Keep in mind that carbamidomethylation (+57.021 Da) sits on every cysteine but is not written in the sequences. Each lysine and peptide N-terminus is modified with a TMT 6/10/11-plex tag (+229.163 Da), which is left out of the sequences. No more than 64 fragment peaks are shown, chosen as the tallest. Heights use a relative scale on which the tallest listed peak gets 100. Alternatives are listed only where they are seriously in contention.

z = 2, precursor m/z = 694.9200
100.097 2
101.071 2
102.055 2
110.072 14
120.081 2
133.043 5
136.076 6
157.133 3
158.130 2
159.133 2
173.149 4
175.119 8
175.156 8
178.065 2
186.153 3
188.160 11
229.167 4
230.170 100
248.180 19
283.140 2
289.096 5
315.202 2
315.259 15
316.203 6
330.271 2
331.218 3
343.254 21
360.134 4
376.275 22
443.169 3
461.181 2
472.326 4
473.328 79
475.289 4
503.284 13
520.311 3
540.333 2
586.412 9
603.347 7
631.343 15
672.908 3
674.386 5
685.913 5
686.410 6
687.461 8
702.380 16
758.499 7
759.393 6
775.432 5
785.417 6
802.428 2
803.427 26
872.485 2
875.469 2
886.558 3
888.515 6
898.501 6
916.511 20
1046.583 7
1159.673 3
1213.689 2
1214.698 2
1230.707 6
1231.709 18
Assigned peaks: 376.28 (y1); 473.33 (y2); 586.41 (y3); 687.46 (y4); 758.50 (y5); 886.56 (y6); 1046.58 (y7); 343.25 (b1); 503.28 (b2); 631.34 (b3); 702.38 (b4); 803.43 (b5); 916.51 (b6); 785.42 (b5-18); 898.50 (b6-18); 315.26 (a1); 475.29 (a2); 603.35 (a3); 674.39 (a4); 775.43 (a5); 888.52 (a6); 685.91 (precursor-18^2); 686.41 (precursor-17^2); 289.10 (int CQ); 360.13 (int CQA); 461.18 (int CQAT); 101.07 (imm Q); 133.04 (imm C(cam)); 230.17 (whole tag)
Ranking:
1) LCQATLPK 0.99
Chemical formula: C56[13C]8H111N13[15N]2O16S | Calculated monoisotopic mass: 1387.8263 Da | Precursor mass error: -0.6 ppm | Neutral mass: 1387.825 Da

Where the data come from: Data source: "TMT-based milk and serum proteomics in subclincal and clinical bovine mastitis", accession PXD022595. Sample origin: Bos taurus. Sample conditions: material: serum. The proteins were cleaved with trypsin. MS used: Q Exactive.